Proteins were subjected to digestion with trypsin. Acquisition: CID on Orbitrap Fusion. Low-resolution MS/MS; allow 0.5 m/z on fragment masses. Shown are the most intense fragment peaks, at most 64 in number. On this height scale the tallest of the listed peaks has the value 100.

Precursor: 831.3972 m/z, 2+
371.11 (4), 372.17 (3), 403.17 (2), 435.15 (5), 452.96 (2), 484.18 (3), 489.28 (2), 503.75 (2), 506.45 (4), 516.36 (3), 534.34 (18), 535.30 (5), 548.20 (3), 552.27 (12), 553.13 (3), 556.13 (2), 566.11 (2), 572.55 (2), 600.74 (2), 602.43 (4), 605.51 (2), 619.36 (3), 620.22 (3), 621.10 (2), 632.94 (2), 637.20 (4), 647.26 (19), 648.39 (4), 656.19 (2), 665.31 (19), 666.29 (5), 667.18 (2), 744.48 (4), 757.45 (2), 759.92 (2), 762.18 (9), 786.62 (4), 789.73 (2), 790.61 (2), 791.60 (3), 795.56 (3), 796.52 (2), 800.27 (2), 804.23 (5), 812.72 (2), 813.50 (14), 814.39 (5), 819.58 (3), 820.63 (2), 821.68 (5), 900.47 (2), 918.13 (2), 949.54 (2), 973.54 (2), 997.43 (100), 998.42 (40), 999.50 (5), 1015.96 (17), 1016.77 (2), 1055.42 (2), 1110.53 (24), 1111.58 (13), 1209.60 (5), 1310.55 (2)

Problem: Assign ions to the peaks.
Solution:
997.43,y8
998.42,y8 isotope
1110.53,y9
647.26,b6-H2O
665.31,b6
534.34,b5-H2O
813.50,y6
1111.58,y9 isotope
552.27,b5
814.39,y6 isotope
1209.60,y10
666.29,b6 isotope
435.15,b4-H2O
535.30,b5-H2O isotope
648.39,b6-H2O isotope
553.13,b5 isotope
548.20,y4-H2O
900.47,y7

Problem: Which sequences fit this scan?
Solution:
#1 MGYTVIPSC(+57.02)SYVER, near certain